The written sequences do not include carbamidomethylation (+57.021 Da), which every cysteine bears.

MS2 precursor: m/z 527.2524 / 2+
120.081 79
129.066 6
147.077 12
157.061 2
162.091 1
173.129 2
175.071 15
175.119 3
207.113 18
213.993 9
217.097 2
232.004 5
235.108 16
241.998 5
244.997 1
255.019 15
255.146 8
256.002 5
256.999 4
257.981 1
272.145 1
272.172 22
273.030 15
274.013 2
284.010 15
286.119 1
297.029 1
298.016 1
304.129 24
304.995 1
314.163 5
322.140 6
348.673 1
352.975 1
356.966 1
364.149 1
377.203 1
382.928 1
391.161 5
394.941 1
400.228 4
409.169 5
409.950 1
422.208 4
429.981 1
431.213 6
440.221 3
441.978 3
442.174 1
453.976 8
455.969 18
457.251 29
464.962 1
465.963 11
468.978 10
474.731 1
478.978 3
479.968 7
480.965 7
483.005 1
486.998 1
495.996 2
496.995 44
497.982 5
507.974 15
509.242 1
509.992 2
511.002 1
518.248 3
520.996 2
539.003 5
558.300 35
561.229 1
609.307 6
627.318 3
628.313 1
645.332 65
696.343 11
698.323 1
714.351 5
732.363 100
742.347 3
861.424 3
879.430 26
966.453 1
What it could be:
1. SSFSSTGQPR [99%]
Mods: none | Elemental formula: C43H68N14O17 | Theoretical neutral mass: 1052.4887 Da | Matched intensity: 64% | Cleavages seen: 8 of 9 | From protein: Rho guanine nucleotide exchange factor 6 (ARHGEF6, Q15052) | Protein positions: 568-577 | Protein's organism: Homo sapiens | Observed mass: 1052.490 Da | Residues the ladder does not order: none
Labelled peaks: imm(F) 120.081, a2 147.077, b2-18 157.061, b2 175.071, y1 175.119, internal-SF-28 207.113, internal-SF-18 217.097, internal-SF 235.108, y2-17 255.146, y2 272.172, b3-18 304.129, y6-18^2 314.163, b3 322.140, b4-18 391.161, y3 400.228, b4 409.169, y8-18^2 431.213, y8^2 440.221, y4 457.251, y9-18^2 474.731, p-18^2 518.248, y5 558.300, y6-18 627.318, y6 645.332, y7-18 714.351, y7 732.363, y8-18 861.424, y8 879.430

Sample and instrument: In terms of species, the sample is from Homo sapiens. Fragmentation type: HCD.